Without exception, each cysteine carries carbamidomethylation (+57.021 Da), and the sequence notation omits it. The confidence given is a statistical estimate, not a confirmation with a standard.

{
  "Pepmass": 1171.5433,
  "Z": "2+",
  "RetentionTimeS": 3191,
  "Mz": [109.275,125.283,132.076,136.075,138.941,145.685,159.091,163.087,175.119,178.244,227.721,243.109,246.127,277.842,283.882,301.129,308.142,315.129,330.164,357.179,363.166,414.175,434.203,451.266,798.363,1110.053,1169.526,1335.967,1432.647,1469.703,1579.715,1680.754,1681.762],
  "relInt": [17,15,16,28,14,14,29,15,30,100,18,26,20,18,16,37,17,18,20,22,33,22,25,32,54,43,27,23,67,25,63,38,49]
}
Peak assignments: 175.119: y1, 451.266: y3, 1432.647: y12, 1579.715: y13, 1680.754: y14, 363.166: b3, 434.203: b4, 315.129: QAD internal, 330.164: DIT internal, 136.075: Imm-Y, 1681.762: y14+i
Candidate peptides: {"AYQADITFGTNNEFGFDYLR": "90%"}
PTMs: none
Mass error: +3.0 ppm
Explained intensity: 41%
Bond coverage: 7 of 19
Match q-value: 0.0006
From protein: Protein translocase subunit SecA (secA, A0A0T7APW0)
Location: 260-279
Taxon: Prevotella intermedia
Observed mass: 2341.072 Da

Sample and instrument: The sample under study is from Prevotella intermedia ATCC 25611 = DSM 20706. Conditions of this sample: strain: ATCC 25611. The enzyme used for digestion was trypsin. Tandem mass spectra were obtained on Orbitrap Fusion Lumos.